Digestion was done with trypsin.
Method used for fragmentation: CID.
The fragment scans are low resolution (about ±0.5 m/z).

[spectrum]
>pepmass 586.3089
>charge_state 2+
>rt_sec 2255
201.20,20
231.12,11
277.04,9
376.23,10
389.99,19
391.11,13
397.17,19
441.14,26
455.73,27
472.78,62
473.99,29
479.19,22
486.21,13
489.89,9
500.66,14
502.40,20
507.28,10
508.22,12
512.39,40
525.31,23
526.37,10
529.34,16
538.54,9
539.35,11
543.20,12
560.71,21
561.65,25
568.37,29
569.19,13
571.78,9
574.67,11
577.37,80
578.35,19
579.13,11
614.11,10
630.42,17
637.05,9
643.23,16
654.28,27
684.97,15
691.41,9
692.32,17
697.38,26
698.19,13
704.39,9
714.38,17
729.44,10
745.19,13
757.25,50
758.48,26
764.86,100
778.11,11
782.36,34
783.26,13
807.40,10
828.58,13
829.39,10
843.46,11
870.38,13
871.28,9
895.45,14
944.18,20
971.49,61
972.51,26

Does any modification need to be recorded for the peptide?
Yes, record a heavy SILAC label on K12.

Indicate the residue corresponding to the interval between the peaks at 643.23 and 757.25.
The peaks are 114.02 apart, matching asparagine (N) with residue mass 114.04.

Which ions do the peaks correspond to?
y5	441.14
y6	512.39
y7	643.23
y8	757.25
y9	870.38
y10	971.49
b2	201.20
b5	529.34
b4-H2O	397.17
b7-NH3	714.38
p-H2O++	577.37
y9 isotope	871.28
y10 isotope	972.51

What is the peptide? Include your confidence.
SITLNMASGSGK(+6.02) (prob. 99%)

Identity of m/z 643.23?
It is y7 at m/z 643.23: the last 7 residues (MASGSGK), charge 1+.

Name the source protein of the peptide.
Keratin, type II cytoskeletal 71 (Krt71, Q9R0H5), residues 55 to 66.